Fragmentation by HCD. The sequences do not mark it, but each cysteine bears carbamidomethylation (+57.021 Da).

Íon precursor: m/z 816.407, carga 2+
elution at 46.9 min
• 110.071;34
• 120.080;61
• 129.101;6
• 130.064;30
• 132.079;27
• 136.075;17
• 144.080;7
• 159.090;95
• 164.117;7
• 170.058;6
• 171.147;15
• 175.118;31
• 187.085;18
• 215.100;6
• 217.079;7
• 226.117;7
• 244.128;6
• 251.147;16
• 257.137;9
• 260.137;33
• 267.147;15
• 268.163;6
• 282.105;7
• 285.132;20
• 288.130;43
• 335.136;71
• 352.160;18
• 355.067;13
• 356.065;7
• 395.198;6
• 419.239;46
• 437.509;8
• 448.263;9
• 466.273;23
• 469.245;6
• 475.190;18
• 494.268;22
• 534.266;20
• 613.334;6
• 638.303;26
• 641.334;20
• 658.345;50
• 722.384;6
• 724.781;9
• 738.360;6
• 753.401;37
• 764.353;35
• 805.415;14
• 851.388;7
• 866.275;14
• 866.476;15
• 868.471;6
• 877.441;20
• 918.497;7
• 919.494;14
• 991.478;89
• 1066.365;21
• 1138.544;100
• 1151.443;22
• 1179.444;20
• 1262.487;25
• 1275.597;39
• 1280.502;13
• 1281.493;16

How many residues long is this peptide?
It has 14 residues.

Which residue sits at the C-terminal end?
Arginine [R].

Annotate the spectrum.
imm H (110.071); imm F (120.080); a2 (129.101); y1 (175.118); b3-18 (226.117); b3 (244.128); internal LH (251.147); internal HF-28 (257.137); internal HF (285.132); internal GSLH (395.198); y3 (419.239); a5 (466.273); b5 (494.268); y4 (534.266); y10^2+ (638.303); b6 (641.334); y12^2+ (738.360); y6 (764.353); b8 (868.471); y7 (877.441); y8 (991.478); y9 (1138.544); y10 (1275.597)

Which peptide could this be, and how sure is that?
  VGSLHFNITEDMLR (0.99)

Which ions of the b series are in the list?
b3, b5, b6 and b8.

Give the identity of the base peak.
Ion y9 is the peak at m/z 1138.544: the last 9 residues (FNITEDMLR), charge 1+.

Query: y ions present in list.
y1, y3, y4, y6, y7, y8, y9, y10 and y12.

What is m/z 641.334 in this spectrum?
The signal at m/z 641.334 corresponds to b6, namely the first 6 residues (VGSLHF), charge 1+.